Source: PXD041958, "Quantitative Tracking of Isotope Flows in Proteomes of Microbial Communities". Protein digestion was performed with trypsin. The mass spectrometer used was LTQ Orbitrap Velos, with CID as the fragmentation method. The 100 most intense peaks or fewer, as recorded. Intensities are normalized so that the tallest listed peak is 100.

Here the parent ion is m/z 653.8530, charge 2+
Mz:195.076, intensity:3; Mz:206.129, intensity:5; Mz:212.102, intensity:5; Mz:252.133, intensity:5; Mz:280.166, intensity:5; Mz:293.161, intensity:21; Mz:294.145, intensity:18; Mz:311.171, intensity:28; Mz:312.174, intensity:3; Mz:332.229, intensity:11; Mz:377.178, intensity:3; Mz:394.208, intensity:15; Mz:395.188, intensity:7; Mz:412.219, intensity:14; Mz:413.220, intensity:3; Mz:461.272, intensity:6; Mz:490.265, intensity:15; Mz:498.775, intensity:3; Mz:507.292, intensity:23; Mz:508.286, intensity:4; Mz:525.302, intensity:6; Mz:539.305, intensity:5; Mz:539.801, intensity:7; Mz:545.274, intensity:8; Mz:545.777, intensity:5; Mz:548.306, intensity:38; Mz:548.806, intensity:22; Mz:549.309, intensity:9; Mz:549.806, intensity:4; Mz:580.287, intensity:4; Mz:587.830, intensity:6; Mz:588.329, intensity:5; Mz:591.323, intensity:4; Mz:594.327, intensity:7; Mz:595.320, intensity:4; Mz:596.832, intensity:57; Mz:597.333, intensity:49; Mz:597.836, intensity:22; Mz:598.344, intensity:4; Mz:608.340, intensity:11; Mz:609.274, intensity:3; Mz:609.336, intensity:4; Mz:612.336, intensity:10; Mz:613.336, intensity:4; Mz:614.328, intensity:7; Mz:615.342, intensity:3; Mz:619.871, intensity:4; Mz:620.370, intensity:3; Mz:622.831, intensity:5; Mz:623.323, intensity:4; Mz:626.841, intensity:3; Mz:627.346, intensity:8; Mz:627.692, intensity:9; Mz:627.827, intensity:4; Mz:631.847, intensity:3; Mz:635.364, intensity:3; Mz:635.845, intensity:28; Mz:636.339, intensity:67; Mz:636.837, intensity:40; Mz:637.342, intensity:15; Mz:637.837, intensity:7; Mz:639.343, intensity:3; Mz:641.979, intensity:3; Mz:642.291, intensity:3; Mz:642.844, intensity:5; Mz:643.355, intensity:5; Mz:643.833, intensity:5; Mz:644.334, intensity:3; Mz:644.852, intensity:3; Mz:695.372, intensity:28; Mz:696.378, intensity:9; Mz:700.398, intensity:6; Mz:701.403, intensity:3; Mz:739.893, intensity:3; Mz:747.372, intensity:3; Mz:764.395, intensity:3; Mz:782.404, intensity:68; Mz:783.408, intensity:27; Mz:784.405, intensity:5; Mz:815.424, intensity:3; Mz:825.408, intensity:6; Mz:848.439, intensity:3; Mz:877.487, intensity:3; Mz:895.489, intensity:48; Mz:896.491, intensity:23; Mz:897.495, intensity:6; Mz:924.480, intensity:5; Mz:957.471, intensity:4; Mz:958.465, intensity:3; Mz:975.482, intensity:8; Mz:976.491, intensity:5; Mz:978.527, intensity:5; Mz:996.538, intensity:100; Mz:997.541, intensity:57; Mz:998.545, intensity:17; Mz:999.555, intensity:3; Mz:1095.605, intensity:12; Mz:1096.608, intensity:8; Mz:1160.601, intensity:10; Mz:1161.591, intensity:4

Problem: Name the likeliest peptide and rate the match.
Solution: NPVTLSSFQ(deam)GKK
Match probability: 99%
Alternative assignments: none

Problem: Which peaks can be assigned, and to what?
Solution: 996.538 is y9, 782.404 is y7, 997.541 is y9+i, 596.832 is y11^2, 597.333 is y11^2+i, 895.489 is y8, 548.306 is y10^2, 695.372 is y6, 311.171 is b3, 783.408 is y7+i, 507.292 is b5-18, 896.491 is y8+i, 548.806 is y10^2+i, 597.836 is y11^2+2i, 293.161 is b3-18, 294.145 is b3-17, 998.545 is y9+2i, 394.208 is b4-18, 412.219 is b4, 1095.605 is y10, 332.229 is y3, 608.340 is y5, 1160.601 is b11, 612.336 is b6, 696.378 is y6+i, 549.309 is y10^2+2i, 975.482 is b9, 1096.608 is y10+i, 594.327 is b6-18, 395.188 is b4-17, 525.302 is b5, 897.495 is y8+2i, 587.830 is y11-18^2, 461.272 is y4, 212.102 is b2, 978.527 is y9-18, 784.405 is y7+2i, 539.305 is y10-18^2, 976.491 is b9+i, 588.329 is y11-18^2+i, 549.806 is y10^2+3i, 957.471 is b9-18, 613.336 is b6+i, 195.076 is b2-17, 644.852 is p-18^2, 498.775 is y9^2, 999.555 is y9+3i, 764.395 is y7-18, 312.174 is b3+i, 413.220 is b4+i

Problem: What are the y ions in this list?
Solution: y3, y4, y5, y6, y7, y8, y9, y10 and y11.

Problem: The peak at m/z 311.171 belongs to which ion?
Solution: m/z 311.171: b3, the first 3 residues (NPV), charge 1+.

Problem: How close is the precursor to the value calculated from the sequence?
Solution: Computed m/z 653.8537, giving -1.1 ppm error.